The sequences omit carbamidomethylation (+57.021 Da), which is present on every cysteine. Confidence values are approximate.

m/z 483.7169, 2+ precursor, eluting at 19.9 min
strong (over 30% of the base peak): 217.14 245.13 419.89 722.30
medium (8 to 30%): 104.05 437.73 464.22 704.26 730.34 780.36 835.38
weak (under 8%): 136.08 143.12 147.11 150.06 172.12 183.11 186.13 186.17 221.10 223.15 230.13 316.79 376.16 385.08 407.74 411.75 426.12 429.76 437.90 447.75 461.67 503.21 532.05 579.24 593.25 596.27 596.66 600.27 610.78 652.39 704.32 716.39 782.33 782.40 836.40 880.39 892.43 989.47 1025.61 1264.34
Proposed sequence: MIEEMEGK
How sure: 99%
PTMs: none
Formula: C39H67N9O15S2
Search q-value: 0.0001
Order not fixed by the main ion series: M5-G7
Fragment matches: 104.05: immonium M, 147.11: y1, 217.14: a2, 245.13: b2, 464.22: y4, 503.21: b4, 593.25: y5, 722.30: y6, 835.38: y7

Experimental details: The origin of the sample is Actinidia chinensis. Sample details: material: extracellular vesicles from pollen; treatment: germinated pollen; medium: germination medium (10% sucrose, boric acid, calcium nitrate). The proteins were cleaved with trypsin. The spectra were recorded on TripleTOF 6600.